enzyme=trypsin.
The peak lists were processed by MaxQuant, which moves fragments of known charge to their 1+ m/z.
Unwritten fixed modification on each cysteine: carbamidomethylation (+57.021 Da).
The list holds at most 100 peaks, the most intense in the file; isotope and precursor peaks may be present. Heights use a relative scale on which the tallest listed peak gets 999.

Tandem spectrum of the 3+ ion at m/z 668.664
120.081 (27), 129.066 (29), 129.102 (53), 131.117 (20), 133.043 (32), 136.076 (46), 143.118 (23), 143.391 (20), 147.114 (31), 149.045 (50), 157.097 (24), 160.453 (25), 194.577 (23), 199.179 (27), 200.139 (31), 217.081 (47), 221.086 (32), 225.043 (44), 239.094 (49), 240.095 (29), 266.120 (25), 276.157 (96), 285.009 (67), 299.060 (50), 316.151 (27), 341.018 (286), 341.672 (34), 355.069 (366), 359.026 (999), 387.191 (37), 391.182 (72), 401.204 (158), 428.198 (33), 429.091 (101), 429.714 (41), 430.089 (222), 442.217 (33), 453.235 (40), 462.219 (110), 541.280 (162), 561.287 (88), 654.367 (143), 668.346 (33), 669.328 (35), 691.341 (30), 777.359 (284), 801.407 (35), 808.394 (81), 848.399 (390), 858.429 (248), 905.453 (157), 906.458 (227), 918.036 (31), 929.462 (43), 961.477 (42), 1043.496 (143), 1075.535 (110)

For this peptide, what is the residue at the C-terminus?
Lysine (K)

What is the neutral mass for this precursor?
Evaluating 3 × (m/z − 1.00728) gives 2002.970 Da.

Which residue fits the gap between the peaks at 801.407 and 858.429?
Gap 57.022: glycine (G), residue mass 57.021.

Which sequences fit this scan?
IPCAVLM[Oxidation]GANIASEVADEK, probability 0.99

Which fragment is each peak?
[(147.114, "y1 +K"), (276.157, "y2 +E"), (391.182, "y3 +D"), (462.219, "y4 +A"), (561.287, "y5 +V"), (777.359, "y7 +SE"), (848.399, "y8 +A"), (961.477, "y9 +I"), (1075.535, "y10 +N"), (442.217, "b4"), (541.280, "b5 +V"), (654.367, "b6 +L"), (801.407, "b7 +M[Oxidation]"), (858.429, "b8 +G"), (929.462, "b9 +A"), (1043.496, "b10 +N"), (129.102, "y1-H2O"), (808.394, "y16-H2O(2+)"), (316.151, "SEV internal"), (387.191, "ASEV internal"), (401.204, "IASE internal"), (428.198, "PCAV internal"), (133.043, "imm C(cam)")]

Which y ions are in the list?
y1, y2, y3, y4, y5, y7, y8, y9 and y10.